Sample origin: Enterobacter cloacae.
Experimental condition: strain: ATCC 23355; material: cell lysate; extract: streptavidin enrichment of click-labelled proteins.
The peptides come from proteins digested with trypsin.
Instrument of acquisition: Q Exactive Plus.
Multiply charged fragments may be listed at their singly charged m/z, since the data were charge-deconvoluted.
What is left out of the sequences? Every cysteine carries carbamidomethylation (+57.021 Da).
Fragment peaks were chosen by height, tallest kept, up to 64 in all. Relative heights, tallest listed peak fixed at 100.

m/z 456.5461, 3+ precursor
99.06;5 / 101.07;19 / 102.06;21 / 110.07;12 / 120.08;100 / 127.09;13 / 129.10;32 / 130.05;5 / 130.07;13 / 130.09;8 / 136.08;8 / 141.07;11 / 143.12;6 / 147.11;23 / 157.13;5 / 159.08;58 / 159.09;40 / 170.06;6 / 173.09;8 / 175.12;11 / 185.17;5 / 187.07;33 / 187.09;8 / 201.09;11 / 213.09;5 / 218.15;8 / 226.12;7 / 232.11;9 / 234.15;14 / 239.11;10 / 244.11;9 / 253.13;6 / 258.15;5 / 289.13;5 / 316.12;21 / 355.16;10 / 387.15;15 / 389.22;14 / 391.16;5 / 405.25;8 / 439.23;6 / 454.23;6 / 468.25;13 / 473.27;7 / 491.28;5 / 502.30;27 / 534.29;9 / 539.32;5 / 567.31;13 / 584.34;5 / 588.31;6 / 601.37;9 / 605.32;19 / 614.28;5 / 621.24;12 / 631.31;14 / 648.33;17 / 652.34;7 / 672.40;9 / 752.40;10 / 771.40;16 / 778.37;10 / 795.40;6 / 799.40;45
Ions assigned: 147.11 = y1 | 234.15 = y2 | 405.25 = y3 | 534.29 = y4 | 648.33 = y5 | 795.40 = y6 | 187.07 = b2 | 316.12 = b3 | 387.15 = b4 | 129.10 = y1-H2O | 130.09 = y1-NH3 | 631.31 = y5-NH3 | 778.37 = y6-NH3 | 159.08 = a2 | 173.09 = internal AE-CO | 201.09 = internal AE | 391.16 = internal FNE | 102.06 = imm(E) | 120.08 = imm(F) | 159.09 = imm(W)
Top hit: DAEAWFNEK[+43.0058]SK
Probability: 90%
PTMs: carbamylation on K9
Chemical formula: C60H86N16O21
Calculated monoisotopic mass: 1366.6153 Da
Intensity explained: 51%
Bond coverage: 9 of 10
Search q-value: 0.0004
Protein match: Keratin, type I cytoskeletal 10 (KRT10, P13645)
Location: 335-345